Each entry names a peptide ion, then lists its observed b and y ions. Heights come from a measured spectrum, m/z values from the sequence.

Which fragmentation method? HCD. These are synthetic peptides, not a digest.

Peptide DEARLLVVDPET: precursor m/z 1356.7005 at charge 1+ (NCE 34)
mz 245.077 intensity 13 b2
mz 316.114 intensity 7 b3
mz 346.161 intensity 15 y3
mz 461.188 intensity 6 y4
mz 472.215 intensity 35 b4
mz 585.299 intensity 9 b5
mz 659.325 intensity 1 y6
mz 698.383 intensity 13 b6
mz 797.452 intensity 19 b7
mz 896.520 intensity 94 b8
mz 1011.547 intensity 999 b9
mz 1041.594 intensity 2 y9
mz 1112.631 intensity 42 y10
mz 1237.642 intensity 16 b11
mz 1241.674 intensity 21 y11

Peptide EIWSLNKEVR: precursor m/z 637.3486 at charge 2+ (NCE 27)
mz 175.119 intensity 61 y1
mz 243.134 intensity 104 b2
mz 274.187 intensity 300 y2
mz 379.730 intensity 16 y6²⁺
mz 403.230 intensity 48 y3
mz 423.246 intensity 90 y7²⁺
mz 429.213 intensity 48 b3
mz 516.285 intensity 999 y8²⁺
mz 531.325 intensity 51 y4
mz 572.827 intensity 151 y9²⁺
mz 629.329 intensity 39 b5
mz 645.368 intensity 215 y5
mz 758.452 intensity 155 y6
mz 845.484 intensity 412 y7
mz 871.467 intensity 6 b7
mz 1000.510 intensity 143 b8
mz 1031.563 intensity 433 y8
mz 1099.578 intensity 28 b9

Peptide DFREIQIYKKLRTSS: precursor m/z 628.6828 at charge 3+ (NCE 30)
mz 106.050 intensity 51 y1
mz 193.082 intensity 53 y2
mz 346.208 intensity 116 y6²⁺
mz 395.198 intensity 340 b6²⁺
mz 410.256 intensity 274 y7²⁺
mz 419.204 intensity 44 b3
mz 450.231 intensity 117 y4
mz 451.740 intensity 39 b7²⁺
mz 491.788 intensity 238 y8²⁺
mz 548.246 intensity 70 b4
mz 548.330 intensity 118 y9²⁺
mz 563.315 intensity 529 y5
mz 661.330 intensity 290 b5
mz 668.901 intensity 75 y11²⁺
mz 691.410 intensity 999 y6
mz 717.909 intensity 69 b11²⁺
mz 733.422 intensity 73 y12²⁺
mz 789.389 intensity 620 b6
mz 819.505 intensity 622 y7
mz 902.473 intensity 483 b7
mz 982.568 intensity 325 y8
mz 1065.536 intensity 315 b8
mz 1095.652 intensity 90 y9
mz 1193.631 intensity 68 b9

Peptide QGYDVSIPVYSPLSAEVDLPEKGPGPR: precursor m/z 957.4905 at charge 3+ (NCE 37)
mz 175.119 intensity 44 y1
mz 186.087 intensity 185 b2
mz 272.172 intensity 30 y2
mz 349.151 intensity 250 b3
mz 419.233 intensity 180 y8²⁺
mz 426.246 intensity 128 y4
mz 464.178 intensity 271 b4
mz 475.775 intensity 45 y9²⁺
mz 483.267 intensity 317 y5
mz 563.246 intensity 42 b5
mz 582.822 intensity 23 y11²⁺
mz 611.362 intensity 317 y6
mz 650.278 intensity 51 b6
mz 682.862 intensity 31 y13²⁺
mz 726.378 intensity 100 y14²⁺
mz 740.405 intensity 53 y7
mz 763.362 intensity 32 b7
mz 782.920 intensity 34 y15²⁺
mz 831.446 intensity 302 y16²⁺
mz 837.458 intensity 960 y8
mz 874.963 intensity 83 y17²⁺
mz 950.542 intensity 999 y9
mz 956.494 intensity 85 y18²⁺
mz 1054.555 intensity 140 y20²⁺
mz 1065.569 intensity 570 y10
mz 1164.637 intensity 385 y11
mz 1293.680 intensity 328 y12
mz 1364.717 intensity 306 y13
mz 1451.749 intensity 319 y14
mz 1564.833 intensity 74 y15
mz 1661.886 intensity 490 y16
mz 1748.918 intensity 113 y17
mz 1911.981 intensity 66 y18

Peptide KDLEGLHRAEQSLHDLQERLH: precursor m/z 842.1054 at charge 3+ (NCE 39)
mz 156.077 intensity 999 y1
mz 244.129 intensity 94 b2
mz 269.161 intensity 122 y2
mz 357.213 intensity 49 b3
mz 425.262 intensity 71 y3
mz 455.741 intensity 31 y7²⁺
mz 486.256 intensity 37 b4
mz 524.270 intensity 89 y8²⁺
mz 554.305 intensity 58 y4
mz 575.304 intensity 40 b10²⁺
mz 639.333 intensity 36 b11²⁺
mz 682.363 intensity 151 y5
mz 793.420 intensity 56 b7
mz 795.447 intensity 280 y6
mz 866.448 intensity 51 y14²⁺
mz 910.474 intensity 303 y7
mz 934.977 intensity 54 y15²⁺
mz 1020.030 intensity 97 y17²⁺
mz 1020.559 intensity 107 b9
mz 1047.533 intensity 124 y8
mz 1084.551 intensity 62 y18²⁺
mz 1141.093 intensity 55 y19²⁺
mz 1198.607 intensity 52 y20²⁺

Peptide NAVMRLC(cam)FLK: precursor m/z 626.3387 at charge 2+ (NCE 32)
mz 147.113 intensity 999 y1
mz 186.087 intensity 236 b2
mz 260.197 intensity 367 y2
mz 285.156 intensity 102 b3
mz 533.799 intensity 95 y8²⁺
mz 569.317 intensity 110 y9²⁺
mz 572.297 intensity 110 b5
mz 680.380 intensity 68 y5
mz 845.412 intensity 311 b7
mz 967.522 intensity 215 y7
mz 992.480 intensity 495 b8
mz 1066.590 intensity 241 y8
mz 1105.565 intensity 300 b9
mz 1137.627 intensity 73 y9

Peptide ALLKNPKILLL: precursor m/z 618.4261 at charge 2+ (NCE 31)
mz 132.102 intensity 229 y1
mz 185.128 intensity 999 b2
mz 245.186 intensity 541 y2
mz 298.213 intensity 243 b3
mz 383.253 intensity 78 b7²⁺
mz 426.307 intensity 141 b4
mz 439.795 intensity 340 b8²⁺
mz 469.823 intensity 166 y8²⁺
mz 496.337 intensity 512 b9²⁺
mz 526.366 intensity 140 y9²⁺
mz 540.350 intensity 533 b5
mz 552.879 intensity 157 b10²⁺
mz 582.908 intensity 52 y10²⁺
mz 599.449 intensity 97 y5
mz 637.403 intensity 73 b6
mz 696.502 intensity 426 y6
mz 765.498 intensity 147 b7
mz 810.545 intensity 260 y7
mz 878.582 intensity 459 b8
mz 938.640 intensity 320 y8
mz 991.666 intensity 519 b9
mz 1051.724 intensity 147 y9

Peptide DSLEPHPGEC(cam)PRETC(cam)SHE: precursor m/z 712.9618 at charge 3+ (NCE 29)
mz 148.060 intensity 53 y1
mz 203.066 intensity 83 b2
mz 285.119 intensity 45 y2
mz 316.150 intensity 114 b3
mz 340.156 intensity 8 b6²⁺
mz 372.151 intensity 20 y3
mz 417.193 intensity 27 b8²⁺
mz 445.193 intensity 77 b4
mz 508.217 intensity 10 y8²⁺
mz 542.246 intensity 15 b5
mz 588.232 intensity 42 y9²⁺
mz 679.305 intensity 59 b6
mz 681.264 intensity 37 y11²⁺
mz 729.790 intensity 999 y12²⁺
mz 798.320 intensity 96 y13²⁺
mz 846.846 intensity 514 y14²⁺
mz 883.367 intensity 19 b15²⁺
mz 911.368 intensity 49 y15²⁺
mz 926.883 intensity 42 b16²⁺
mz 967.910 intensity 20 y16²⁺
mz 1015.426 intensity 13 y8
mz 1175.457 intensity 10 y9
mz 1458.574 intensity 26 y12

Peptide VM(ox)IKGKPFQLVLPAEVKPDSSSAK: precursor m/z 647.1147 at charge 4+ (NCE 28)
mz 147.113 intensity 116 y1
mz 218.150 intensity 32 y2
mz 247.111 intensity 243 b2
mz 346.167 intensity 84 y7²⁺
mz 360.195 intensity 57 b3
mz 410.214 intensity 132 y8²⁺
mz 459.267 intensity 42 b8²⁺
mz 459.748 intensity 214 y9²⁺
mz 479.246 intensity 92 y5
mz 489.963 intensity 33 b13³⁺
mz 523.297 intensity 52 b9²⁺
mz 579.839 intensity 136 b10²⁺
mz 594.273 intensity 76 y6
mz 608.314 intensity 427 y12²⁺
mz 629.373 intensity 160 b11²⁺
mz 638.351 intensity 245 y18³⁺
mz 664.729 intensity 43 b18³⁺
mz 664.856 intensity 198 y13²⁺
mz 673.407 intensity 71 b6
mz 685.915 intensity 371 b12²⁺
mz 691.326 intensity 999 y7
mz 700.056 intensity 82 y20³⁺
mz 714.391 intensity 174 y14²⁺
mz 742.755 intensity 123 y21³⁺
mz 769.960 intensity 64 b14²⁺
mz 770.459 intensity 49 b7
mz 770.933 intensity 243 y15²⁺
mz 780.449 intensity 287 y22³⁺
mz 819.421 intensity 132 y8
mz 829.461 intensity 51 y23³⁺
mz 834.481 intensity 420 b15²⁺
mz 884.016 intensity 130 b16²⁺
mz 918.489 intensity 79 y9
mz 1215.622 intensity 66 y12

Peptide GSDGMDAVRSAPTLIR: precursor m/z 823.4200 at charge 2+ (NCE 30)
mz 175.119 intensity 161 y1
mz 457.283 intensity 9 y8²⁺
mz 542.335 intensity 458 y10²⁺
mz 599.388 intensity 41 y5
mz 599.849 intensity 27 y11²⁺
mz 634.214 intensity 8 b7
mz 670.425 intensity 36 y6
mz 679.822 intensity 12 b14²⁺
mz 693.880 intensity 999 y13²⁺
mz 751.393 intensity 30 y14²⁺
mz 757.457 intensity 71 y7
mz 889.383 intensity 31 b9
mz 976.415 intensity 9 b10
mz 1047.452 intensity 40 b11
mz 1245.553 intensity 11 b13
mz 1358.637 intensity 26 b14
mz 1471.721 intensity 88 b15

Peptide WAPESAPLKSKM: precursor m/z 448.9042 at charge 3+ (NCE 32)
mz 150.058 intensity 196 y1
mz 258.124 intensity 364 b2
mz 278.153 intensity 141 y2
mz 352.212 intensity 375 y6²⁺
mz 365.185 intensity 214 y3
mz 387.731 intensity 59 y7²⁺
mz 431.247 intensity 70 y8²⁺
mz 493.280 intensity 325 y4
mz 495.768 intensity 105 y9²⁺
mz 544.294 intensity 797 y10²⁺
mz 579.813 intensity 102 y11²⁺
mz 606.364 intensity 154 y5
mz 642.288 intensity 20 b6
mz 703.417 intensity 999 y6
mz 774.454 intensity 179 y7
mz 861.486 intensity 602 y8
mz 990.529 intensity 335 y9